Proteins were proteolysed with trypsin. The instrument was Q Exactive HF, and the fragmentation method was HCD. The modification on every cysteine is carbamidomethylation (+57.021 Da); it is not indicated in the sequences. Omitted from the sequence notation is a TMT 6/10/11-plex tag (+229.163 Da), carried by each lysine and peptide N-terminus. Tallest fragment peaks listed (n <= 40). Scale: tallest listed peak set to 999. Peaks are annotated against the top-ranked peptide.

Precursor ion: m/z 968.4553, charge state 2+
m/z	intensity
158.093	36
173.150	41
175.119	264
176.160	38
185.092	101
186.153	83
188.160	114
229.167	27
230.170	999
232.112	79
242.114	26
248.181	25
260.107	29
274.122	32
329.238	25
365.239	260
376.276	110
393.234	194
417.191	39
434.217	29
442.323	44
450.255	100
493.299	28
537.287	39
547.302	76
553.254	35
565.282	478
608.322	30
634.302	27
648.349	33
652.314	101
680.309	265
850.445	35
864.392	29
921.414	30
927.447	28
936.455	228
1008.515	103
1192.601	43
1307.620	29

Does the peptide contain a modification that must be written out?
Affirmative: oxidation on M5.

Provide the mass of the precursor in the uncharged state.
The expression (m/z − 1.00728) × 2 evaluates to 1934.896 Da.

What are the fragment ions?
175.119 y_1; 434.217 y_3; 547.302 y_4; 648.349 y_5; 850.445 y_7; 1008.515 y_9; 393.234 b_1; 450.255 b_2; 565.282 b_3; 680.309 b_4; 158.093 y_1-NH3; 417.191 y_3-NH3; 1192.601 y_11-CH4SO; 1307.620 y_12-CH4SO; 864.392 b_6-CH4SO; 921.414 b_7-CH4SO; 365.239 a_1; 537.287 a_3; 652.314 a_4; 936.455 precursor-CH4SO++; 232.112 int. CV-CO; 260.107 int. CV; 274.122 int. LC; 230.170 whole tag

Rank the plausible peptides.
- YGDDM[Oxidation]TGTTTTLCVR - confident, 99%

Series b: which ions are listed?
b1, b2, b3 and b4.

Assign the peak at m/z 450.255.
m/z 450.255 represents b_2, namely the first 2 residues (YG), charge 1+.

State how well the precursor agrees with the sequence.
With a calculated m/z of 968.4531, the error comes to +2.3 ppm.

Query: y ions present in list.
y1, y3, y4, y5, y7 and y9.